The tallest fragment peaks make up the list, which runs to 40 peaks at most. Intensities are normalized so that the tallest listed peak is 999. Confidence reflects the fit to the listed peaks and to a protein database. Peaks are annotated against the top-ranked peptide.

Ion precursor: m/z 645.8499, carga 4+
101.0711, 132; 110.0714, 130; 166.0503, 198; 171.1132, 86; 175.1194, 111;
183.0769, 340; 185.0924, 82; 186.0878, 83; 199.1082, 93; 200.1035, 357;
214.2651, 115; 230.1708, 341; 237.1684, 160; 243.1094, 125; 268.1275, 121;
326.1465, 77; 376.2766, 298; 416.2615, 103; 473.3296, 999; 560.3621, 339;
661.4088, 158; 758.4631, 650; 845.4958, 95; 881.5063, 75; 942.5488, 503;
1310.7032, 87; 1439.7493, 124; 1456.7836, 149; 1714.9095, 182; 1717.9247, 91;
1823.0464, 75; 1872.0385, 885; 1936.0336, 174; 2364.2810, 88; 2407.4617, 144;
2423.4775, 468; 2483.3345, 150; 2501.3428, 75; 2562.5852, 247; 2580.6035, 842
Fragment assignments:
  101.0711 imm(Q)
  110.0714 imm(H)
  171.1132 int(PT-CO)
  183.0769 b2-NH3
  185.0924 int(SP)
  186.0878 int(QG)
  199.1082 int(PT)
  200.1035 b2
  230.1708 whole tag
  237.1684 y2 2+
  243.1094 int(QGG)
  326.1465 int(SHT)
  376.2766 y1
  473.3296 y2
  560.3621 y3
  661.4088 y4
  758.4631 y5
  845.4958 y6
  881.5063 int(PTK[TMT6plex]SHT)
  942.5488 y7
  1823.0464 y13
  2364.2810 y19-NH3
Peptide call: AQGGQTQSPTK[TMT6plex]SHTPSPTSPK[TMT6plex]
Probability: 0.90
Other contenders: none close
Modified residues: a TMT 6/10/11-plex tag on K11 and a TMT 6/10/11-plex tag on K21 | Molecular formula: C104[13C]8H184N30[15N]2O37 | Calculated monoisotopic mass: 2579.3709 Da | Mass error: -0.2 ppm | Explained intensity: 55% | Cleavages seen: 9 of 20 | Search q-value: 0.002 | Residues the ladder does not order: A1-Q2, G3-S8, P9-T14

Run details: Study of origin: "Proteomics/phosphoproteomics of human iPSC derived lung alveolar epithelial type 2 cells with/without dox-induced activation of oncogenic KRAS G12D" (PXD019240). The biological source of the sample is Homo sapiens. Conditions of this sample: strain: iPSC line with NKX2-1 GFP and SFTPC tdTomato reporters; material: iPSC-derived alveolar epithelial type 2 cells; genotype: doxycycline-inducible KRAS G12D in AAVS1; extract: whole proteome; tmt mix: doxycycline vs vehicle. Proteins were cut into peptides with trypsin. Instrument | Q Exactive HF-X. Fragment peaks have been charge-reduced to 1+ wherever their charge could be determined.